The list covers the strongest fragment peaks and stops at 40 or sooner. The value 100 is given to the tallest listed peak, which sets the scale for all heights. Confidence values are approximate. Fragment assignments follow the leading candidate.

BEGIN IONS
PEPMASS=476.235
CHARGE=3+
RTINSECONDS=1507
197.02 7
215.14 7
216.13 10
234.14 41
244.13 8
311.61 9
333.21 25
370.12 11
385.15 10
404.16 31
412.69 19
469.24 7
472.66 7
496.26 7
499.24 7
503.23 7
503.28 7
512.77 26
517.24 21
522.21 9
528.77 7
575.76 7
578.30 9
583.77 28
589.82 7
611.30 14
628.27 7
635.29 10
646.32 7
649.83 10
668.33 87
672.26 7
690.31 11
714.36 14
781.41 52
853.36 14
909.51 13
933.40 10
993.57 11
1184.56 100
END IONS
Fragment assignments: 234.14 = y2, 333.21 = y3, 611.30 = y5, 668.33 = y6, 781.41 = y7, 909.51 = y8, 512.77 = y9^2+, 1184.56 = y10, 216.13 = y2-H2O, 583.77 = y10-H2O^2+, 385.15 = b3-H2O, 628.27 = b5-H2O, 215.14 = a2, 244.13 = int. DK, 404.16 = int. C(+57.02)DK, 517.24 = int. IC(+57.02)DK
Candidate: EIC(+57.02)DKLGDYVSK
Probability: 99%
Bond coverage: 8 of 11 | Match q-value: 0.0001 | Source protein: Bacterioferritin (bfr, F8WJU0) | Position in protein: 106-117 | Protein's organism: Brucella abortus | Observed mass: 1425.683 Da | Order taken from the database: E1-I2, D8-Y9, S11-K12

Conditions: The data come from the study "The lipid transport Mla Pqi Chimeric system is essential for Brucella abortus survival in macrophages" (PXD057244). The sample under study is from Brucella abortus. The protease used was trypsin. Instrument | timsTOF Pro.